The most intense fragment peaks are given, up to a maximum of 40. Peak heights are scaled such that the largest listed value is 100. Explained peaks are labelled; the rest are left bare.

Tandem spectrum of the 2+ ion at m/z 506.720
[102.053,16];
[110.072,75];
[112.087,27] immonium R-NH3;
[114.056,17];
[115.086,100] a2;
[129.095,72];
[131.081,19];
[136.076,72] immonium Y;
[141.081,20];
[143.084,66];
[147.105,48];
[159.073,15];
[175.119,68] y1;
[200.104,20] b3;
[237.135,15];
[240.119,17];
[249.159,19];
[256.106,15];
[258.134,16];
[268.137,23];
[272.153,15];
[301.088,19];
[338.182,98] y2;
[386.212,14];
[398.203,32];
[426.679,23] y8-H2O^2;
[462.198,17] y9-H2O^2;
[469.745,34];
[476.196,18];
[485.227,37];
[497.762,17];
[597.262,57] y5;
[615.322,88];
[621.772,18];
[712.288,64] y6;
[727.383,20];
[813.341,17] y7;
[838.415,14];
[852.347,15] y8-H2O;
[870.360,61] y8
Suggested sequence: AAGTDGSDYR (confidence 0.99)
Modifications: none
Elemental formula: C40H61N13O18
Theoretical neutral mass: 1011.4258 Da
Matched intensity: 45%
Bonds covered: 6 of 9
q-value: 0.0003
Organism: Gallus gallus
Neutral mass: 1011.425 Da
Residues the ladder does not order: G6-D8

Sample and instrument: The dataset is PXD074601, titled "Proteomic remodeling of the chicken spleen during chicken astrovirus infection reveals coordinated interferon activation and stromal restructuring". The specimen is from Gallus gallus. Sample conditions: strain: specific-pathogen-free White Leghorn; material: spleen; time: 4 days post-infection. Digestion was done with trypsin. The mass spectrometer was Q Exactive.